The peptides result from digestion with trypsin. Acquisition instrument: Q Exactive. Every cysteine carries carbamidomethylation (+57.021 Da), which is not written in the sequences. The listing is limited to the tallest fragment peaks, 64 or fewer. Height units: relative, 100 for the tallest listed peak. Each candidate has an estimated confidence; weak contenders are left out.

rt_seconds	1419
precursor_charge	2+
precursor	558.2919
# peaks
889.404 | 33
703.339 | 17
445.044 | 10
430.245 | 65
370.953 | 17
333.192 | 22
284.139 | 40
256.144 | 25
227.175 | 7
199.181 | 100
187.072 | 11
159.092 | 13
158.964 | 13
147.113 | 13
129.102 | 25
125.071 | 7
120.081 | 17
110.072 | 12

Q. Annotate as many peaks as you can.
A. y1-H2O (129.10); y1 (147.11); imm(W) (159.09); internal GE (187.07); a2 (199.18); b2 (227.18); internal PW-CO (256.14); internal PW (284.14); y2 (333.19); y3 (430.25); y6 (703.34); y8 (889.40)

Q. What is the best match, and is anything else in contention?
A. LIGEGTDPWK, probability 0.99

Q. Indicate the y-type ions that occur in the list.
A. y1, y2, y3, y6 and y8.

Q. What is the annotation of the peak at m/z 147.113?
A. m/z 147.113 corresponds to y1, i.e. the last residue (K), charge 1+.

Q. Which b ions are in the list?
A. b2.

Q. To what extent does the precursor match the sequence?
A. The theoretical value, m/z 558.2902, yields a relative error of +3.0 ppm.